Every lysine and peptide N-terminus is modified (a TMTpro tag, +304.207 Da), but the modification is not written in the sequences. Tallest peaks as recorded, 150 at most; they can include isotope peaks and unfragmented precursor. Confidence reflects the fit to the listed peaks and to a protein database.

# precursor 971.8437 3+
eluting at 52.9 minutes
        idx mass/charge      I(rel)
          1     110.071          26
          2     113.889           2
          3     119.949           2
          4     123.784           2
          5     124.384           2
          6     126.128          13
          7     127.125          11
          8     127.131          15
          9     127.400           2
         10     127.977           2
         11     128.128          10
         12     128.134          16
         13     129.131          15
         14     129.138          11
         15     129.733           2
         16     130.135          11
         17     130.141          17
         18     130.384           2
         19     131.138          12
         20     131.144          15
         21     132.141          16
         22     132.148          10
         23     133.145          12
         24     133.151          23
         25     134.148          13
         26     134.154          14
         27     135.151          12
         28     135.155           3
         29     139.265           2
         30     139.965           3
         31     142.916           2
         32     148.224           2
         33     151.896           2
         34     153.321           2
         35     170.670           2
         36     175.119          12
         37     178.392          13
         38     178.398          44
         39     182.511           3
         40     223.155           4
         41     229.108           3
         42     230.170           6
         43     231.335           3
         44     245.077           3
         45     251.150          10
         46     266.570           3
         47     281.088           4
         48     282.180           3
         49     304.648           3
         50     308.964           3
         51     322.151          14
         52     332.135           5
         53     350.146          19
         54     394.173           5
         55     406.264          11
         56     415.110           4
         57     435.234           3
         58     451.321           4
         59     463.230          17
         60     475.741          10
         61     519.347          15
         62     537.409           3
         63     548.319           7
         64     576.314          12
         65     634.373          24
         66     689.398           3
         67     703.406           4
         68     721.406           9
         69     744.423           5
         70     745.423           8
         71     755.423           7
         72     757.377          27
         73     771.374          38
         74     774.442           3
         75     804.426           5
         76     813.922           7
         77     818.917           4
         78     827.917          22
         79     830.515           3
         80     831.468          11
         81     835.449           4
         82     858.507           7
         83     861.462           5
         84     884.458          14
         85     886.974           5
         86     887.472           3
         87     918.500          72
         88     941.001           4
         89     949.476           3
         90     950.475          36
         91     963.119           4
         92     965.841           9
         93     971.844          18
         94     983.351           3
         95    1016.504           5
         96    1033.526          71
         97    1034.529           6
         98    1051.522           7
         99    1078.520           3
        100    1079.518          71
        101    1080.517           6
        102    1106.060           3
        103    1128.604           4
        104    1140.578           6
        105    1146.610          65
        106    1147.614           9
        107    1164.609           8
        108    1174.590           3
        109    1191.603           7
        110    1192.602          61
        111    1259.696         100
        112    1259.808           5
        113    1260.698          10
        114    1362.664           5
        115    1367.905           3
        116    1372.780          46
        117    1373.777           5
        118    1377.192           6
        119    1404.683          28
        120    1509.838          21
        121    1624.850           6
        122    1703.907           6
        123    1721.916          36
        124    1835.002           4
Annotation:
1259.696,y12
918.500,y9
1033.526,y10
1079.518,b7
1146.610,y11
1192.602,b8
1372.780,y13
771.374,b11++
950.475,b6
1721.916,y16
1404.683,b10
110.071,imm. H
634.373,b3
133.151,tag reporter
827.917,b12++
1509.838,y14
350.146,int. PDH
971.844,p+++
463.230,int. LPDH
130.141,tag reporter
132.141,tag reporter
128.134,tag reporter
131.144,tag reporter
519.347,b2
127.131,tag reporter
129.131,tag reporter
884.458,b13++
134.154,tag reporter
134.148,tag reporter
126.128,tag reporter
133.145,tag reporter
135.151,tag reporter
175.119,y1
576.314,int. PDHLL
131.138,tag reporter
406.264,b1
831.468,y8
129.138,tag reporter
127.125,tag reporter
130.135,tag reporter
128.128,tag reporter
1260.698,y12 13C
132.148,tag reporter
251.150,int. HL
965.841,p-H2O+++
721.406,b4
1147.614,y11 13C
1164.609,a8
755.423,y14++
1051.522,a7
1140.578,y21++
1703.907,y16-H2O
1034.529,y10 13C
1080.517,b7 13C
861.462,y16++
804.426,y15-NH3++
1373.777,y13 13C
1016.504,y10-NH3
703.406,y6
818.917,b12-H2O++
835.449,b5
1835.002,y17
941.001,b14++
223.155,int. HL-CO
1128.604,y11-H2O
774.442,y7
1106.060,b18++
1174.590,b8-H2O
135.155,tag reporter
245.077,int. DE
689.398,int. PDHLLI
Peptide call: TIDSNDELPDHLLIDSGASQTLVR [confident, 99%]
Modifications: only the fixed ones | Formula: C118[13C]7H206N32[15N]2O45 | Calculated monoisotopic mass: 2912.5052 Da | Precursor error: +1.4 ppm | Bond coverage: 18 of 23

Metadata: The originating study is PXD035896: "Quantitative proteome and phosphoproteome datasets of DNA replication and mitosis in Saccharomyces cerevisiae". The origin of the sample is Saccharomyces cerevisiae. The sample: strain: W303; material: cells; genotype: wild type; medium: YEPD (yeast extract, peptone, glucose); method: TMT isobaric labelling. Cleaved with trypsin. The data were collected using HCD fragmentation.